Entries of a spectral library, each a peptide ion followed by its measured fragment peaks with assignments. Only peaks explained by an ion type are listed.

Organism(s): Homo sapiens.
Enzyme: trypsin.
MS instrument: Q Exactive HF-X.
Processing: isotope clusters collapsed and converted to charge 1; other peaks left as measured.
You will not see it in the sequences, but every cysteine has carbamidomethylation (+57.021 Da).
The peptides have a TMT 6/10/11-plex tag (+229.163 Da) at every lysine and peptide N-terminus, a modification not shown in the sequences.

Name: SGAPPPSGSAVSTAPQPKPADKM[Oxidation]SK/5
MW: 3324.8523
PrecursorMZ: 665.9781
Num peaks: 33
101.071 27 imm. Q
169.098 31 int. AP
226.119 57 int. PQ
230.171 234 intact tag
270.146 22 int. TAP
374.225 71 b2
376.277 85 y1
400.185 26 int. PSGSA
417.267 111 a3
445.262 999 b3
463.309 65 y2
542.315 379 b4
639.368 126 b5
680.428 26 int. PQPK
736.421 31 b6
862.466 40 b8-H2O
903.605 77 y4-CH4SO
949.497 78 b9-H2O
967.508 22 b9
967.603 35 y4
1020.533 37 b10-H2O
1186.725 76 y7-CH4SO
1250.723 74 y7
1641.035 238 y9-CH4SO
1705.033 159 y9
1866.147 366 y11-CH4SO
1930.145 268 y11
1937.186 77 y12-CH4SO
2001.187 56 y12
2102.232 25 y13
2125.265 179 y14-CH4SO
2189.264 138 y14
2288.330 46 y15
ID confidence: 99%

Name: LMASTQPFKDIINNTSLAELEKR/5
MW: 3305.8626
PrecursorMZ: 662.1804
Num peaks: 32
101.071 257 imm. Q
102.055 130 imm. E
104.053 90 imm. M
120.081 409 imm. F
175.119 236 y1
230.171 999 intact tag
315.260 92 a1
343.255 346 b1
474.296 492 b2
532.379 161 y2
545.333 520 b3
602.388 135 int. PFK
614.355 343 b4-H2O
632.366 398 b4
715.402 310 b5-H2O
717.415 762 int. PFKD
733.408 108 b5
774.505 153 y4
830.500 147 int. PFKDI
861.472 144 b6
974.585 191 y6
1087.669 131 y7
1174.703 394 y8
1275.749 218 y9
1389.793 225 y10
1486.814 148 y11-NH3
1503.837 467 y11
1577.881 320 b10
1616.922 208 y12
2349.355 85 y16
2429.392 281 y17-NH3
2446.414 900 y17
ID confidence: 99%

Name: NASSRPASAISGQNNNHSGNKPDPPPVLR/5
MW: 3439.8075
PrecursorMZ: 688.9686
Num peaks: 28
110.072 196 imm. H
175.119 102 y1
230.171 215 intact tag
484.326 33 y4
504.319 29 int. PPPVL
564.352 22 y5-NH3
581.379 46 y5
661.406 48 y6-NH3
678.432 999 y6
717.423 25 a5
745.418 88 b5
1043.583 23 a9
1071.577 76 b9
1156.668 32 a10
1184.662 113 b10
1271.697 75 b11
1328.717 65 b12
1428.780 54 a13
1456.776 169 b13
1505.869 49 y12
1570.819 103 b14
1684.862 108 b15
1770.910 20 a16
1781.883 50 b16-NH3
1798.905 140 b16
1918.937 25 b17-NH3
2005.977 21 b18-NH3
2746.378 363 b23-NH3
ID confidence: 99%

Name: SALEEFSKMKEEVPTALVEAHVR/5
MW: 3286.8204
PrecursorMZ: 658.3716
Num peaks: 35
102.055 125 imm. E
110.071 239 imm. H
120.081 320 imm. F
175.119 244 y1
206.127 69 y3++
209.104 63 int. AH
230.171 371 intact tag
274.188 89 y2
338.147 69 int. EAH
388.240 91 b2
411.247 121 y3
482.284 298 y4
501.325 109 b3
593.317 103 y5-H2O
611.328 524 y5
630.369 98 b4
710.396 388 y6
759.410 84 b5
823.478 105 y7
894.517 62 y8
1191.683 54 y11
1839.071 65 b10
1968.113 151 b11
2069.161 189 a12
2097.156 999 b12
2168.229 261 a13
2196.224 874 b13
2293.279 70 b14
2366.334 126 a15
2376.316 318 b15-H2O
2394.327 500 b15
2437.369 153 a16
2447.352 101 b16-H2O
2465.363 357 b16
2578.455 96 b17
ID confidence: 99%